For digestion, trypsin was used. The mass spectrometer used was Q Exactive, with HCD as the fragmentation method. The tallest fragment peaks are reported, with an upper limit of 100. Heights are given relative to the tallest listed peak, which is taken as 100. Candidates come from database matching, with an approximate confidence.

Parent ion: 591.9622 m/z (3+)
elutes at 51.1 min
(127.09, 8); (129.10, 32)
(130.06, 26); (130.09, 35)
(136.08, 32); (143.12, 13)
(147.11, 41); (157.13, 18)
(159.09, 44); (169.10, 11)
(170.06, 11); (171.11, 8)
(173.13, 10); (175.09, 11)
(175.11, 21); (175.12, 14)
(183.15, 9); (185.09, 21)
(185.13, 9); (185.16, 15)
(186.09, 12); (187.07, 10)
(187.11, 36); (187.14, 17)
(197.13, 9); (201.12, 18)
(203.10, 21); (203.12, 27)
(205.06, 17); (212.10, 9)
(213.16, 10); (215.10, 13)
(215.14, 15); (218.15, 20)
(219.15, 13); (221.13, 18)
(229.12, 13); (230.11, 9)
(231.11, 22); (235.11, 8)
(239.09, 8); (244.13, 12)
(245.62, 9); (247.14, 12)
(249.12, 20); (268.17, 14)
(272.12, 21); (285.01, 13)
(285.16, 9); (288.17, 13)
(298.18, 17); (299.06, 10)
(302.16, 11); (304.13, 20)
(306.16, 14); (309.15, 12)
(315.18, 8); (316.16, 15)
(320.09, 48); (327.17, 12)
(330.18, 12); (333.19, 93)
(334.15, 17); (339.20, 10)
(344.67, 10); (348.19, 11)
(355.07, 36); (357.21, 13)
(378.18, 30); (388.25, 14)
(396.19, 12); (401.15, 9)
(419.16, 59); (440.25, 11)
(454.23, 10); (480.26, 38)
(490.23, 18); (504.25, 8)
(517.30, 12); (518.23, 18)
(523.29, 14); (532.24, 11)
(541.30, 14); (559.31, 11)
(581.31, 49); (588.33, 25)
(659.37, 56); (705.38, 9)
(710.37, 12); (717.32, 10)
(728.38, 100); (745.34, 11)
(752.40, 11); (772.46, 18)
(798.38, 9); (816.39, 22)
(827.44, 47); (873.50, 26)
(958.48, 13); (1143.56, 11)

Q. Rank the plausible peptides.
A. VDGM(ox)VIGGAMVFTFWK 99%

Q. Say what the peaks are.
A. y1-H2O (129.10) | y1-NH3 (130.09) | y1 (147.11) | imm(W) (159.09) | int. GGA (186.09) | a2 (187.11) | b2 (215.10) | a3 (244.13) | b3 (272.12) | int. GM(ox)V (304.13) | y2-H2O (315.18) | y2-NH3 (316.16) | int. DGM(ox) (320.09) | int. VFT-H2O (330.18) | y2 (333.19) | int. VFT (348.19) | int. MVF (378.18) | int. FTF (396.19) | b4-H2O (401.15) | b4 (419.16) | b5-CH4SO (454.23) | y3 (480.26) | a5 (490.23) | b5 (518.23) | y4 (581.31) | y5-H2O (710.37) | y5 (728.38) | b9-CH4SO (752.40) | b9-H2O (798.38) | b9 (816.39) | y6 (827.44) | y7 (958.48) | y10 (1143.56)

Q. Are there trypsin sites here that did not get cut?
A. No missed cleavages.

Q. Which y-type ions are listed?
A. y1, y2, y3, y4, y5, y6, y7 and y10.